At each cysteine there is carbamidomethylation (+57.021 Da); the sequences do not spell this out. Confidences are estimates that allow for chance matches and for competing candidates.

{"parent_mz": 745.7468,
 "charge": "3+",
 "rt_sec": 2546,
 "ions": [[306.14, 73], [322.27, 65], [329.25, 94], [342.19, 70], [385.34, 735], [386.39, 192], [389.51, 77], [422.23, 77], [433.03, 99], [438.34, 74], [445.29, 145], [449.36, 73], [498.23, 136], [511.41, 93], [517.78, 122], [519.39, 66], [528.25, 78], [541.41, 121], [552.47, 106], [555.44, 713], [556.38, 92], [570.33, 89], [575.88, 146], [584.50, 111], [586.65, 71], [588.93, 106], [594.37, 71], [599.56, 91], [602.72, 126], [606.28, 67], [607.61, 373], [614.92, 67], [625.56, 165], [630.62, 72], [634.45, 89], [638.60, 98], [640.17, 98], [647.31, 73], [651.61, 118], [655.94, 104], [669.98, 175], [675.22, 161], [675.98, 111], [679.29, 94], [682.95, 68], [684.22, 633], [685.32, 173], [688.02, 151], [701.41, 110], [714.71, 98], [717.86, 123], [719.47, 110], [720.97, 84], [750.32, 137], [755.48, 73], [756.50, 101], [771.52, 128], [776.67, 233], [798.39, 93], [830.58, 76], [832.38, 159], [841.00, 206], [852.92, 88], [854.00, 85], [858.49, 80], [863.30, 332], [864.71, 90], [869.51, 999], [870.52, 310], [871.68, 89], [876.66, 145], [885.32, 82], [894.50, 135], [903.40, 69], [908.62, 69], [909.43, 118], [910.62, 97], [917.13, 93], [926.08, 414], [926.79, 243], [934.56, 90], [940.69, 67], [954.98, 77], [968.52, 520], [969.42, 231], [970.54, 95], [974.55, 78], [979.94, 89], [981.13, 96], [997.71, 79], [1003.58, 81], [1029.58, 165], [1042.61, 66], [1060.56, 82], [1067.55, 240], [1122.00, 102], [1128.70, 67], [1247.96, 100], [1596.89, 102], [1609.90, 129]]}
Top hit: IQSHKGVIGTM(+15.99)VVNAEGIPIR (prob. 99%)
Mods: oxidation on M11
Error: -0.9 ppm
Cleavages seen: 16 of 20
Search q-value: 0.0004
Source protein: Dynein light chain roadblock-type 2 (DYNLRB2, A0A8D0JX90)
Position in protein: 11-31
Fragment matches:
* 385.34 = y3
* 498.23 = y4
* 555.44 = y5
* 755.48 = y7
* 869.51 = y8
* 968.52 = y9
* 1067.55 = y10
* 607.61 = y11++
* 997.71 = y19++
* 329.25 = b3
* 594.37 = b5
* 750.32 = b7
* 863.30 = b8
* 511.41 = b10++
* 776.67 = b15++
* 841.00 = b16++
* 926.08 = b18++
* 974.55 = b19++
* 688.02 = b20+++
* 903.40 = b9-NH3
* 1003.58 = b10-H2O
* 575.88 = b11-H2O++
* 625.56 = b12-H2O++
* 917.13 = b18-H2O++
* 684.22 = y6 or b13++
* 386.39 = y3 isotope
* 556.38 = y5 isotope
* 870.52 = y8 isotope
* 969.42 = y9 isotope

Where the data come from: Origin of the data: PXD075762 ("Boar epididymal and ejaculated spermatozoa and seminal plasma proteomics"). Source species: Sus scrofa domesticus. The study characterises the proteomes of boar epididymal spermatozoa, ejaculated spermatozoa and seminal plasma to identify seminal plasma proteins bound to ejaculated sperm. Pooled samples from several boars were separated by SDS-PAGE into 20 gel bands each, and each band was analysed by nanoLC-MS/MS, in technical triplicate for the sperm samples. Sample conditions: strain: Pietrain; material: epididymal spermatozoa; health: mature fertile; fraction: gel band 19; extract: SDS extraction, SDS-PAGE in-gel tryptic digest. Proteins were digested with trypsin. Setup: LTQ Orbitrap Velos, CID. Fragment masses are of low resolution, good to about 0.5 m/z.